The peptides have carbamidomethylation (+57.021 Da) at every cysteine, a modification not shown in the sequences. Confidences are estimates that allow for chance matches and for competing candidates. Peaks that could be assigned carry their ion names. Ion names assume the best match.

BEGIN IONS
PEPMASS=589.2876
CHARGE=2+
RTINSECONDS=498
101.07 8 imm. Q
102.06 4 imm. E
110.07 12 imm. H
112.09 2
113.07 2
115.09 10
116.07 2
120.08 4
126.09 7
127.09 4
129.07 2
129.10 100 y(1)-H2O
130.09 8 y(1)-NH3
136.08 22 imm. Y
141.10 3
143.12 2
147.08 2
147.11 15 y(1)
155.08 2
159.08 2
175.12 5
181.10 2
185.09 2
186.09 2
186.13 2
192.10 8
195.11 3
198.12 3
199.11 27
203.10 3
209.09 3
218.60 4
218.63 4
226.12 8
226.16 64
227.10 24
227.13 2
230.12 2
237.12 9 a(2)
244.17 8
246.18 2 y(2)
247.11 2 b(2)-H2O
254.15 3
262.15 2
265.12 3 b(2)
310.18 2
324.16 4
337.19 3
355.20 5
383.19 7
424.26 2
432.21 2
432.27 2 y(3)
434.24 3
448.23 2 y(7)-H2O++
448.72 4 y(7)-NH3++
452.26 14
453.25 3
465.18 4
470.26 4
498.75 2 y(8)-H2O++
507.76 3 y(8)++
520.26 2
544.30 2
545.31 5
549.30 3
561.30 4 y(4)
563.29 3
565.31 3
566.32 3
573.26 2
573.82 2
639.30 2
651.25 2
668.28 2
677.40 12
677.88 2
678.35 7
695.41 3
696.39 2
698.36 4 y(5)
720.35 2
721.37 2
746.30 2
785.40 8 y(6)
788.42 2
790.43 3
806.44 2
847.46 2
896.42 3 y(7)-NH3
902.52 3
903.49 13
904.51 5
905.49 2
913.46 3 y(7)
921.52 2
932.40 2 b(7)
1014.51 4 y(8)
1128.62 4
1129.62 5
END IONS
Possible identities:
#1 YTQSHEWVK | confident
Modified residues: none
Precursor error: +3.6 ppm
Explained intensity: 37%
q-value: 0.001
Measured neutral mass: 1176.561 Da
Order not shown by the fragments: none

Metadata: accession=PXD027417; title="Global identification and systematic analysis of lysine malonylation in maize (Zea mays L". organism=Zea mays. Urea extraction of leaf protein, TCA precipitation, trypsin digestion, high-pH reversed-phase fractionation, anti-malonyllysine antibody enrichment; EASY-nLC 1000 nanoLC with Q Exactive Plus, data-dependent MS/MS. Sample details: strain: Qingnong-11; material: young leaves; time: four-leaf stage; setting: greenhouse, 25 °C; extract: anti-malonyllysine antibody enrichment of tryptic peptides. Digest: trypsin. Data were collected with HCD fragmentation on Q Exactive Plus.